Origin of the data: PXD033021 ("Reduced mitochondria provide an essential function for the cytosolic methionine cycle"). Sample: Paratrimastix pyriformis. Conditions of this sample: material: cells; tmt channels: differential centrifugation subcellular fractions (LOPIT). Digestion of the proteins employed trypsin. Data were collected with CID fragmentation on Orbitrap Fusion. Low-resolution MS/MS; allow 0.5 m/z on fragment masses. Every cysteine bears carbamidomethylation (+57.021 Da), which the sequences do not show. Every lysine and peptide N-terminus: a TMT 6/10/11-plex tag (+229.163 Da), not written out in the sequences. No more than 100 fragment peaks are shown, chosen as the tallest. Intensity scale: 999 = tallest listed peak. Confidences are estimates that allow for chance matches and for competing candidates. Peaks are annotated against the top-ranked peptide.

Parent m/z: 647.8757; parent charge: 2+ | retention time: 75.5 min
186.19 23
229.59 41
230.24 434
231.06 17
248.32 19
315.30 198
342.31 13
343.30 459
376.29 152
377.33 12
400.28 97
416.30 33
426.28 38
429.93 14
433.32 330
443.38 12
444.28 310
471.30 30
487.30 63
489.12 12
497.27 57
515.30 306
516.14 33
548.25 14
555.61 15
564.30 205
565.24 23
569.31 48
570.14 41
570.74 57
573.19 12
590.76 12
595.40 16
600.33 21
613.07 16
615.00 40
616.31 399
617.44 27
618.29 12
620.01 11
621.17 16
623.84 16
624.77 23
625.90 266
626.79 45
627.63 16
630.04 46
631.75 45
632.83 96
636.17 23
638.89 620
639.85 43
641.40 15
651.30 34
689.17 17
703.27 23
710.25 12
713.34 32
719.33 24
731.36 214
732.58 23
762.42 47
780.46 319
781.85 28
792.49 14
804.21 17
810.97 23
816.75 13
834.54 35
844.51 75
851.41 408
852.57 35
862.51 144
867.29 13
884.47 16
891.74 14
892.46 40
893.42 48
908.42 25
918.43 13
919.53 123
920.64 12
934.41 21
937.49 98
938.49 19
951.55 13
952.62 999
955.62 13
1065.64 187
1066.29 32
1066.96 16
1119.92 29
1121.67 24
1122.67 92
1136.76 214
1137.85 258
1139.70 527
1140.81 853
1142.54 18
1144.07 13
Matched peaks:
376.29  y(1)+ +K
433.32  y(2)+ +G
564.30  y(3)+ +M
651.30  y(4)+ +S
780.46  y(5)+ +E
851.41  y(6)+ +A
952.62  y(7)+ +T
343.30  b(1)+ +L
444.28  b(2)+ +T
515.30  b(3)+ +A
731.36  b(5)+ +ES
862.51  b(6)+ +M
919.53  b(7)+ +G
762.42  y(5)-H2O+
934.41  y(7)-H2O+
497.27  b(3)-H2O+
713.34  b(5)-H2O+
844.51  b(6)-H2O+
315.30  a(1)+
487.30  a(3)+
638.89  precursor-H2O++
377.33  y(1)+ isotope
516.14  b(3)+ isotope
565.24  y(3)+ isotope
852.57  y(6)+ isotope
920.64  b(7)+ isotope
Top hit: LTAESMGK 0.99
Mods: only the fixed ones; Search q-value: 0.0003; Protein: Small ribosomal subunit protein eS1 (PAPYR_7899, A0ABQ9YMN6); Neutral mass: 1293.737 Da; Residues the ladder does not order: none